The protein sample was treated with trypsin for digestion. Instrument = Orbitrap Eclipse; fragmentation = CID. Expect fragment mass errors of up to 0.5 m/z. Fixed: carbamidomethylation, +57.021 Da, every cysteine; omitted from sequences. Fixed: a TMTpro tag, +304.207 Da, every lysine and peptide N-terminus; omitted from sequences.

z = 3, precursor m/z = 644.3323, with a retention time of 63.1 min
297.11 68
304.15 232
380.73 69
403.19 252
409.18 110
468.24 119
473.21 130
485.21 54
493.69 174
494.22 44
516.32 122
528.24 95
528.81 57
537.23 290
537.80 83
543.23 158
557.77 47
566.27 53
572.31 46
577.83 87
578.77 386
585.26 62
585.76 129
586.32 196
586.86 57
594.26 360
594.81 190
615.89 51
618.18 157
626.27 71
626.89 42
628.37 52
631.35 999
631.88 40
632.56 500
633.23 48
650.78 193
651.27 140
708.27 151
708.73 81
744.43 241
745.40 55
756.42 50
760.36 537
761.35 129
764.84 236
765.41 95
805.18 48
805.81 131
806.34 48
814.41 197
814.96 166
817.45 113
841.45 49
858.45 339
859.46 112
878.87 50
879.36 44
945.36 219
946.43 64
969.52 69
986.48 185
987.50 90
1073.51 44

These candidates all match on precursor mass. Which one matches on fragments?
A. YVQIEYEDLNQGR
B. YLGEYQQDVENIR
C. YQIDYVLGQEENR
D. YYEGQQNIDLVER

Answer: D (YYEGQQNIDLVER).

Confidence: almost certain
Assignments:
m/z 304.15: y2
m/z 403.19: y3
m/z 468.24: b1
m/z 493.69: y8^2
m/z 516.32: y4
m/z 528.24: b6-18^2
m/z 537.23: b6^2
m/z 557.77: y9^2
m/z 585.26: b7-18^2
m/z 586.32: y10^2
m/z 594.26: b7^2
m/z 631.35: y5 or b2
m/z 650.78: y11^2 or b8^2
m/z 708.27: b9^2
m/z 744.43: y6
m/z 745.40: y6 isotope
m/z 760.36: b3
m/z 761.35: b3 isotope
m/z 764.84: b10^2
m/z 814.41: b11^2
m/z 817.45: b4
m/z 841.45: y7-17
m/z 858.45: y7
m/z 859.46: y7 isotope
m/z 878.87: b12^2
m/z 945.36: b5
m/z 946.43: b5 isotope
m/z 969.52: y8-17
m/z 986.48: y8
m/z 987.50: y8 isotope
m/z 1073.51: b6